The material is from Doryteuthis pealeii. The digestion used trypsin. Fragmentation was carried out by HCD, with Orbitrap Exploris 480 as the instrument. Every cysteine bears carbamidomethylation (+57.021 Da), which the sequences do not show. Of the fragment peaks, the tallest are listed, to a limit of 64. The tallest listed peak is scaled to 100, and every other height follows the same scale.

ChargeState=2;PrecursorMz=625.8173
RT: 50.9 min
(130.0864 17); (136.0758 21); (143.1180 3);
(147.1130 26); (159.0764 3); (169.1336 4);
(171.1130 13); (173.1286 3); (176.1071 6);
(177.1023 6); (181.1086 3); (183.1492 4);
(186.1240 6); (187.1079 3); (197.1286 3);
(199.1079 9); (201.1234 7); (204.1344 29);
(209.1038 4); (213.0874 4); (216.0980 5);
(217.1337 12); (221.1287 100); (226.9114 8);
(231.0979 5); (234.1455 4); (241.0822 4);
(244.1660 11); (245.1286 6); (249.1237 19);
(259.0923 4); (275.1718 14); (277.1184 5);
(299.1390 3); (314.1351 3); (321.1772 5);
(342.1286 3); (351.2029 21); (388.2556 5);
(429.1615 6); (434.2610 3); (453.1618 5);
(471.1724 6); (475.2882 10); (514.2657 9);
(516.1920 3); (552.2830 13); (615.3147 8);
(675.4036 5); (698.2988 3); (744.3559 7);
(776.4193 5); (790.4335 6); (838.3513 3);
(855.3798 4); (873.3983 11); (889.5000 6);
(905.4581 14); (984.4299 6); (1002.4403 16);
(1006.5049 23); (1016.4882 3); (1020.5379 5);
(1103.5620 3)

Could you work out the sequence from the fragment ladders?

The neutral mass calculated from the precursor m/z 625.8173 and charge 2+ is 1249.620 Da.

y ions read from the C-terminal end; the starting point is water plus a proton (19.018):
y1 147.1130: +128.0952 = K
y2 204.1344: +57.0214 = G
y3 275.1718: +71.0374 = A
y4 388.2556: +113.0838 = L/I
y5 475.2882: +87.0326 = S
y7 675.4036: +200.1154 = perhaps L/I + S, or T + V (order unknown)
y8 790.4335: +115.0299 = D
y9 905.4581: +115.0246 = D
y10 1006.5049: +101.0468 = T
y11 1103.5620: +97.0571 = P
Final y -> MH+: 147.07 = F

Reading, N- to C-terminus: FPTDD[200.1154 Da]SLAGK (unresolved stretches are given as masses). Each L may be isoleucine.

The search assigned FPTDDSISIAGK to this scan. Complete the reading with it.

Gap 200.1154 -> SI (200.116)
Its calculated mass is 1249.619 Da, and the precursor gives 1249.620.

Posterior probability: 99%
Fragment ions: 130.0864 -> y1-NH3, 147.1130 -> y1, 186.1240 -> y2-H2O, 187.1079 -> y2-NH3, 204.1344 -> y2, 217.1337 -> a2, 245.1286 -> b2, 275.1718 -> y3, 314.1351 -> internal PTD, 388.2556 -> y4, 429.1615 -> internal PTDD, 475.2882 -> y5, 516.1920 -> internal PTDDS, 552.2830 -> y11 2+, 675.4036 -> y7, 790.4335 -> y8, 905.4581 -> y9, 1006.5049 -> y10, 1103.5620 -> y11